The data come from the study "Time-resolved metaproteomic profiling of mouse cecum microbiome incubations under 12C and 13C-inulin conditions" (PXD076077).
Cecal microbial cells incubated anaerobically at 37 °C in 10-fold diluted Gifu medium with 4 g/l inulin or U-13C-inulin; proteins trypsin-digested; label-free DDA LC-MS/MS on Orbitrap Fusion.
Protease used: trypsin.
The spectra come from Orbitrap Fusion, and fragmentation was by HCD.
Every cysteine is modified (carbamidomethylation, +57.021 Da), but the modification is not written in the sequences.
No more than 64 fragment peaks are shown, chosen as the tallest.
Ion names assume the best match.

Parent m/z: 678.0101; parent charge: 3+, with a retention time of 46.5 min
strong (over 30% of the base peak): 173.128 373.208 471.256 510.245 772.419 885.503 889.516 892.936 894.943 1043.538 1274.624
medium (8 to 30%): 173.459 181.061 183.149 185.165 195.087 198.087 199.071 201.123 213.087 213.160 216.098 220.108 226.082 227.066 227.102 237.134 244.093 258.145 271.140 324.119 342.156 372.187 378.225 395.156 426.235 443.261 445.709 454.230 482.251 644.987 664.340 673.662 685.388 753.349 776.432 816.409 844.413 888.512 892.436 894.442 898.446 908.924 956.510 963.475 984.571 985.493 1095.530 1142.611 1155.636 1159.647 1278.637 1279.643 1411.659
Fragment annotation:
ion	m/z
b2	237.134
b8^2	445.709
y17^3	644.987
b7	753.349
y16^2	898.446
y8	956.510
y9	1043.538
y10	1142.611
Likeliest peptide: VHDVSNTHVSYLISDAFK [fairly high]
Elemental formula: C91H138N24O29 | Calculated monoisotopic mass: 2031.0062 Da | Precursor error: +1.1 ppm | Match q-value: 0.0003 | Observed mass: 2031.008 Da | Residues whose order the peaks leave open: D3-T7, Y11-K18
Probably mixed in: SLGNVISPNDVIK/2 at m/z 678.38, with b2 201.123, b3 258.145, b4 372.187, b5 471.256, y6 685.388, y7 772.419, y8 885.503, y9 984.571, y11 1155.636